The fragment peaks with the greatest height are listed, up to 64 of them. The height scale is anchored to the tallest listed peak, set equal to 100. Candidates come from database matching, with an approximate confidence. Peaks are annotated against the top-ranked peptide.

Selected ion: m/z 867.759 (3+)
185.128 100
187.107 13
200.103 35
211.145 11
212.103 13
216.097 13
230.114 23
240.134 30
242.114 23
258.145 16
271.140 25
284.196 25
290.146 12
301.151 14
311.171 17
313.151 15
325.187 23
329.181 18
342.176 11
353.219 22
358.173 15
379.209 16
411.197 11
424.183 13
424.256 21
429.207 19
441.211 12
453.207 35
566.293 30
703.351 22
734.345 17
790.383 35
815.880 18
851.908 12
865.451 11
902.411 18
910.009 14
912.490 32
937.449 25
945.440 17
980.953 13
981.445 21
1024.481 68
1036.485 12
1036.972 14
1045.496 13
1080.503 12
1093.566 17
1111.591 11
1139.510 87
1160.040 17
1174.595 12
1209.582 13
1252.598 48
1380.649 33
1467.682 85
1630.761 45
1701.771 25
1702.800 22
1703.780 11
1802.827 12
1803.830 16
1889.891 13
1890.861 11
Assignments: 290.146 is y(2), 453.207 is y(3), 566.293 is y(4), 703.351 is y(5), 790.383 is y(6), 937.449 is y(7), 1024.481 is y(8), 1139.510 is y(9), 1252.598 is y(10), 1380.649 is y(11), 1467.682 is y(12), 734.345 is y(12)^2+, 1630.761 is y(13), 815.880 is y(13)^2+, 1701.771 is y(14), 1802.827 is y(15), 1889.891 is y(16), 945.440 is y(16)^2+, 980.953 is y(17)^2+, 1080.503 is y(19)^2+, 185.128 is b(2), 284.196 is b(3), 1036.485 is y(18)-NH3^2+, 353.219 is b(4)-H2O, 424.256 is b(5)-H2O, 187.107 is int(VS), 200.103 is int(AQ), 212.103 is int(SAA-H2O), 216.097 is int(SQ), 230.114 is int(SAA), 240.134 is int(VSA-H2O), 258.145 is int(VSA), 271.140 is int(AAQ), 311.171 is int(SQI-H2O), 329.181 is int(SQI), 342.176 is int(AAQA), 358.173 is int(SAAQ), 1803.830 is y(15) 13C
Proposed sequence: AIVSAAQASTAYSQIDSFSHLYDR
Confidence in the match: very high, 99%
Modifications: none
Molecular formula: C114H173N31O39
Intensity explained: 73%
Observed mass: 2600.255 Da

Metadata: For digestion, trypsin was used. Mass spectrometer: Q Exactive.